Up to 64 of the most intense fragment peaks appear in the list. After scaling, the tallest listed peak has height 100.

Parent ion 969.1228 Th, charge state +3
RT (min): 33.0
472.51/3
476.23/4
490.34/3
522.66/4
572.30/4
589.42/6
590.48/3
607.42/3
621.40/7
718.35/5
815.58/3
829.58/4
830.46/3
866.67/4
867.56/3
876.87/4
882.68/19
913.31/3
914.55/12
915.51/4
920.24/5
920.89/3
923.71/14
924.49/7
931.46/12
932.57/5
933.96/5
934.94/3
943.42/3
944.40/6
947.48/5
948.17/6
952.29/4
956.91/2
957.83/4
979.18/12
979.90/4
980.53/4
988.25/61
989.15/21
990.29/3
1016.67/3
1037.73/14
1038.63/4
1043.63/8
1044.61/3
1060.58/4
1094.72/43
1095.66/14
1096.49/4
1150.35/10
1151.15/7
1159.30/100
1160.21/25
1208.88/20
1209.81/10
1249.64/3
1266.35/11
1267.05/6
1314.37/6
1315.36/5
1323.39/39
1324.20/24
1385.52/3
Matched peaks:
  1159.30 y20^2
  988.25 y17^2
  1094.72 y19^2
  1323.39 y23^2
  1208.88 y21^2
  882.68 y23^3
  923.71 y16^2
  1037.73 y18^2
  931.46 b8
  979.18 y17-H2O^2
  1266.35 y22^2
  1150.35 y20-H2O^2
  1043.63 y9
  621.40 y5
  944.40 y8
  589.42 b5
  932.57 b8+i
  718.35 b6
  1060.58 b9
  829.58 y7
  490.34 b4
  1044.61 y9+i
  590.48 b5+i
  830.46 y7+i
First choice: FINDVENVENEM[+15.9949]LEGIVDAHPDYVK (prob. 0.99)
PTMs: oxidation on M12 | Theoretical neutral mass: 2904.3488 Da | Matched intensity: 63% | Cleavages seen: 12 of 24 | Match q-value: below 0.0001 | Precursor neutral mass: 2904.347 Da

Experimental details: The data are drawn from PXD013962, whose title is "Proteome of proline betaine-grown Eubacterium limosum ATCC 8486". Sample source (organism): Eubacterium limosum. The study asks which enzymes let the human gut acetogen Eubacterium limosum demethylate proline betaine to N-methyl proline. Cells grown on defined medium with proline betaine were profiled by proteomics, and the proteomes were compared with lactate-grown cells to find the proline betaine:tetrahydrofolate methyltransferase system. Digested with trypsin. Measured on Orbitrap Fusion. Fragments were measured at unit resolution, so match them within 0.5 m/z.